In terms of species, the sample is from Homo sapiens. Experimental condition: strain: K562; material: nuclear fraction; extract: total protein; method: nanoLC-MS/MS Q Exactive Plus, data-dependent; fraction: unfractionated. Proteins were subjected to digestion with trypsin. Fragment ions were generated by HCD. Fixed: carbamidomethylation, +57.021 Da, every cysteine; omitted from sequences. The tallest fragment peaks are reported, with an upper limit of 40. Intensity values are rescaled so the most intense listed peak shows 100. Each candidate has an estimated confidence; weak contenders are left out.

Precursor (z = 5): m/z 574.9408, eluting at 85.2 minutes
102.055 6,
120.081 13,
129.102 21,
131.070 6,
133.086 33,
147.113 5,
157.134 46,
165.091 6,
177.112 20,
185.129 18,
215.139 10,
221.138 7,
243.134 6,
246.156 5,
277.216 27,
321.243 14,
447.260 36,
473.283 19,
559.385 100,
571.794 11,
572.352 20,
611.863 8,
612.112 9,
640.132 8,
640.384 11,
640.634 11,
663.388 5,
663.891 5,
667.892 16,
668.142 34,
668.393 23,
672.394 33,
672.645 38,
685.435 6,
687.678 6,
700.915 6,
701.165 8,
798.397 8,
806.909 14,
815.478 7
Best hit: ALELTGLKVFGNEIKLEKPKGKDSKK 60%; or other 40%
Observed mass: 2869.668 Da
Fragment matches: 102.055 immonium E | 120.081 immonium F | 129.102 y1-H2O | 147.113 y1 | 157.134 a2 | 185.129 b2 | 815.478 y22(3+)